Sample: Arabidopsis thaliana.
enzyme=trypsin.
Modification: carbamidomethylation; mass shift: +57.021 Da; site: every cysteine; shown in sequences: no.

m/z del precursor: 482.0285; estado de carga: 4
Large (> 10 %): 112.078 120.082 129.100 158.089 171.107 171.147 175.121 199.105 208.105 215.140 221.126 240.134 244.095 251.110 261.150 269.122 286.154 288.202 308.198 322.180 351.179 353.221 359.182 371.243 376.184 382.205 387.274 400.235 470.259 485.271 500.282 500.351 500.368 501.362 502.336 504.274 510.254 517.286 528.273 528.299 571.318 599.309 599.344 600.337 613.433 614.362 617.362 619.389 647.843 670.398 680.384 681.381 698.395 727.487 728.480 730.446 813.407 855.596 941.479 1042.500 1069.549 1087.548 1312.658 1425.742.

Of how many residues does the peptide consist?
16 residues.

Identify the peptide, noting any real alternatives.
1. ERIEAVDQEKNLLVLR - 0.99

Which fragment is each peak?
mz,ion
387.274,y3
528.273,b4
813.407,b7
727.487,y6
175.121,y1
698.395,b6
269.122,b2-NH3
599.309,b5
500.351,y4
599.344,y15(3+)
371.243,a3
613.433,y5
941.479,b8
286.154,b2
288.202,y2
382.205,b3-NH3
855.596,y7
614.362,y10(2+)
244.095,internal DQ
680.384,b6-H2O
1312.658,b11
1425.742,b12

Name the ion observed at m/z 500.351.
m/z 500.351 corresponds to y4, i.e. the last 4 residues (LVLR), charge 1+.

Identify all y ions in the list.
y1, y2, y3, y4, y5, y6, y7, y10 and y15.

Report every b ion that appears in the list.
b2, b4, b5, b6, b7, b8, b11 and b12.

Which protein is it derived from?
Bet v I/Major latex protein domain-containing protein (At1g23130, A0A5S9VMU6), residues 77 to 92; the same sequence is also encoded elsewhere (other genes: 1).